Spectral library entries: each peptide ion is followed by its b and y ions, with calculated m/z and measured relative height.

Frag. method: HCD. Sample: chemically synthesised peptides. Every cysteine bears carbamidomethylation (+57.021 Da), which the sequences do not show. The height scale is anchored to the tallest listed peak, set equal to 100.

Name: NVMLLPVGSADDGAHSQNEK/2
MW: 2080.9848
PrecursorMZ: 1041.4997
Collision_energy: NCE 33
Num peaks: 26
147.113 1 y1
214.119 60 b2
276.155 1 y2
345.159 100 b3
390.198 3 y3
458.243 41 b4
518.257 3 y4
550.734 1 y10++
571.327 7 b5
605.289 13 y5
658.279 7 y13++
668.380 1 b6
742.348 19 y6
756.340 20 y15++
812.882 6 y16++
813.385 5 y7
870.406 25 y8
985.433 14 y9
1100.460 7 y10
1171.497 7 y11
1258.529 8 y12
1315.551 28 y13
1414.619 8 y14
1511.672 93 y15
1624.756 11 y16
1737.840 3 y17

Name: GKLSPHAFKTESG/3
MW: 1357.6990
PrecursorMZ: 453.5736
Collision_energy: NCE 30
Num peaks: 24
163.071 28 y2
186.124 46 b2
242.150 1 b5++
292.114 2 y3
299.208 10 b3
310.679 24 b6++
346.198 5 b7++
386.240 10 b4
393.162 2 y4
419.732 2 b8++
438.714 68 y8++
483.293 8 b5
483.780 2 b9++
487.241 100 y9++
521.257 12 y5
530.757 21 y10++
534.303 2 b10++
587.299 52 y11++
598.825 3 b11++
620.352 4 b6
668.325 21 y6
739.362 35 y7
876.421 10 y8
973.474 4 y9

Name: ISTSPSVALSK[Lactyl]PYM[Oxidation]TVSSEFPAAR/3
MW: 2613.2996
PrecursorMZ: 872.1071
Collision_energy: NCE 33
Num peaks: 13
175.119 51 y1
201.123 25 b2
414.246 27 y4
561.314 20 y5
690.357 11 y6
736.348 12 y13++
777.389 25 y7
864.421 100 y8
943.509 68 b10
963.489 16 y9
1064.537 40 y10
1211.573 11 y11
1471.689 20 y13

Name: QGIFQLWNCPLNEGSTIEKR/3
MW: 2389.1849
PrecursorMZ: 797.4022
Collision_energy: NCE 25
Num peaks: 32
175.119 5 y1
186.087 14 b2
299.171 45 b3
303.214 10 y2
395.725 5 y7++
432.257 4 y3
446.240 13 b4
460.246 4 y8++
517.267 8 y9++
545.341 1 y4
574.298 5 b5
622.336 25 y11++
646.388 4 y5
687.382 10 b6
702.351 23 y12++
733.420 2 y6
759.372 46 y13++
790.442 17 y7
852.412 100 y14++
873.462 4 b7
908.954 67 y15++
919.484 7 y8
972.983 29 y16++
987.505 2 b8
1033.527 14 y9
1046.518 51 y17++
1103.060 6 y18++
1131.570 6 y19++
1146.611 1 y10
1147.535 4 b9
1243.664 12 y11
1403.695 1 y12

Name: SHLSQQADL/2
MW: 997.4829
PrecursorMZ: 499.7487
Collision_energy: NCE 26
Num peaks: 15
132.102 57 y1
225.098 12 b2
247.129 91 y2
277.140 14 b5++
318.166 14 y3
338.182 20 b3
341.169 40 b6++
376.688 23 b7++
425.214 14 b4
434.201 20 b8++
446.225 5 y4
553.273 40 b5
681.331 69 b6
752.369 80 b7
867.396 100 b8